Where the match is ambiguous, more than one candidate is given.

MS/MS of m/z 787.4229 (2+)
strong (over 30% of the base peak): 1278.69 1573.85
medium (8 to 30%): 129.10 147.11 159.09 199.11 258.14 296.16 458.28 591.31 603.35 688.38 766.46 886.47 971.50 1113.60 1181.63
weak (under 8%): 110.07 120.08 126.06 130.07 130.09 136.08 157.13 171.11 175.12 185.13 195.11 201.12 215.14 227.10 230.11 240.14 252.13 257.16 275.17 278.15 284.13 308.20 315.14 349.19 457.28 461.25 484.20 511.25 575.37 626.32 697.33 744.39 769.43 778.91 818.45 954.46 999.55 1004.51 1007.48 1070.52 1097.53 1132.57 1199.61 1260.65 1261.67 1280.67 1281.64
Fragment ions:
y1-H2O: 129.10
y1-NH3: 130.09
y1: 147.11
Imm-W: 159.09
internal PT-CO: 171.11
b2: 195.11
internal PT: 199.11
y2-H2O: 257.16
y2-NH3: 258.14
y2: 275.17
b3-H2O: 278.15
b3: 296.16
internal PPI: 308.20
internal WQ: 315.14
y3: 461.25
internal PADLN: 511.25
internal PPIPAD: 591.31
b6: 603.35
y5: 688.38
internal PADLNW: 697.33
precursor-NH3++: 778.91
b9: 886.47
y8-NH3: 954.46
y8: 971.50
b10: 999.55
b11: 1113.60
y10: 1181.63
y11-NH3: 1261.67
y11: 1278.69
precursor: 1573.85
Possible peptides:
  PPTPPIPADLNWQK - almost certain
Elemental formula: C74H112N18O20
Mass error: +0.8 ppm
Matched intensity: 73%
Bonds covered: 9 of 13
From protein: DUF397 domain-containing protein (SRIMR7_16875, A0ABY3Z0K1)
Taxon: Streptomyces rimosus
Observed mass: 1572.831 Da
Order not fixed by the main ion series: P5-I6, P7-D9

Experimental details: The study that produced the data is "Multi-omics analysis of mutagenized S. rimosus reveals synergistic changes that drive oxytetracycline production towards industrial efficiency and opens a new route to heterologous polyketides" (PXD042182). Sample from Streptomyces rimosus subsp. rimosus. Digestion was done with trypsin. Run on Q Exactive HF. Peaks come from MaxQuant's processed lists, in which most multiply charged fragments are given as 1+.